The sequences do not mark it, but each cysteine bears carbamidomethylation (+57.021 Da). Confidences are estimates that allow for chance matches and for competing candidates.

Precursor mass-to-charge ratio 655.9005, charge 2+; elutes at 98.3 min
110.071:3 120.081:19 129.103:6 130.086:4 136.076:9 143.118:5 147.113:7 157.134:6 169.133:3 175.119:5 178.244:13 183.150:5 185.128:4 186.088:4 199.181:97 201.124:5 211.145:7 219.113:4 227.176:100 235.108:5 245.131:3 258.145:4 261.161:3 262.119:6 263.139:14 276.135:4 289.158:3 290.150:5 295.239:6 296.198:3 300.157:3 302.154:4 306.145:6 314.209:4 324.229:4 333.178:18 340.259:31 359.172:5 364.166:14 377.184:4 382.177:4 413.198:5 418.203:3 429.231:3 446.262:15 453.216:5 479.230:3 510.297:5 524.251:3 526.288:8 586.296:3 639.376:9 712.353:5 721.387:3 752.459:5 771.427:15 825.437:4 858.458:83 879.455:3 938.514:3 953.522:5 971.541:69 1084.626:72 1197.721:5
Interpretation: LLLLSDPLLGEK
Posterior probability: 99%
Monoisotopic mass: 1309.7857 Da
Error: +0.6 ppm
Explained intensity: 73%
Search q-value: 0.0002
Specificity: one end was not made by the enzyme
Order not shown by the fragments: D6-P7, G10-E11
What each peak is:
y1	147.113
y3	333.178
y4	446.262
y7	771.427
y8	858.458
y9	971.541
y10	1084.626
y11	1197.721
b2	227.176
b3	340.259
b7	752.459
y1-H2O	129.103
y1-NH3	130.086
y2-H2O	258.145
y4-NH3	429.231
y6-NH3	639.376
a2	199.181
internal PL-CO	183.150
internal LS	201.124
internal PL	211.145
internal LLS-H2O	296.198
internal LGE	300.157
internal LLS	314.209
internal PLL	324.229
internal PLLGE	510.297

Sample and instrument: In terms of species, the sample is from Moorella thermoacetica ATCC 39073. Sample conditions: strain: ATCC 39073. Cleavage enzyme: trypsin. MS instrument: Orbitrap Fusion Lumos | fragmentation: HCD.